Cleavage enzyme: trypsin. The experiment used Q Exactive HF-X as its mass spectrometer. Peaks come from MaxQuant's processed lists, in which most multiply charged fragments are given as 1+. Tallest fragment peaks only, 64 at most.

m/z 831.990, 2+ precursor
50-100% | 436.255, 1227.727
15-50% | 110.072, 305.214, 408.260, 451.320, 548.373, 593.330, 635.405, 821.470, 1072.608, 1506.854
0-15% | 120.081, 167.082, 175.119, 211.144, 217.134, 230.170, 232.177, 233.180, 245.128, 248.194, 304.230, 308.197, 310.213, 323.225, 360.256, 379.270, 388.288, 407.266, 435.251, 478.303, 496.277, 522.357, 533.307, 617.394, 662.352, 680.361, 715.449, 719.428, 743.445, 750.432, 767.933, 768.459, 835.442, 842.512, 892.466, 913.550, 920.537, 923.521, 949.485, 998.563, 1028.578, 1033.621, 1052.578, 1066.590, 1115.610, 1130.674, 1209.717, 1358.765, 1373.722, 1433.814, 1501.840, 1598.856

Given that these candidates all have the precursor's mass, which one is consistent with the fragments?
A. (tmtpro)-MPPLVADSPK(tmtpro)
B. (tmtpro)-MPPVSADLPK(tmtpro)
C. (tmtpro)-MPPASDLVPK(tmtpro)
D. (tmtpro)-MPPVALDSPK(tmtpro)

Selected: A, (tmtpro)-MPPLVADSPK(tmtpro).

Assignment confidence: confident
Explained peaks:
y1 +K(tmtpro) 451.320
y2 +P 548.373
y3 +S 635.405
y4 +D 750.432
y5 +A 821.470
y6 +V 920.537
y7 +L 1033.621
y8 +P 1130.674
y9 +P 1227.727
b1 +(tmtpro)-M 436.255
b2 +P 533.307
b4 +PL 743.445
b5 +V 842.512
b6 +A 913.550
b7 +D 1028.578
b8 +S 1115.610
y3-H2O 617.394
y9-H2O 1209.717
a1 408.260
a4 715.449
internal PL 211.144
internal PPL 308.197
internal PLV 310.213
internal PPLV 407.266
internal PPLVA 478.303
internal PLVAD 496.277
internal PPLVAD 593.330
whole tag 305.214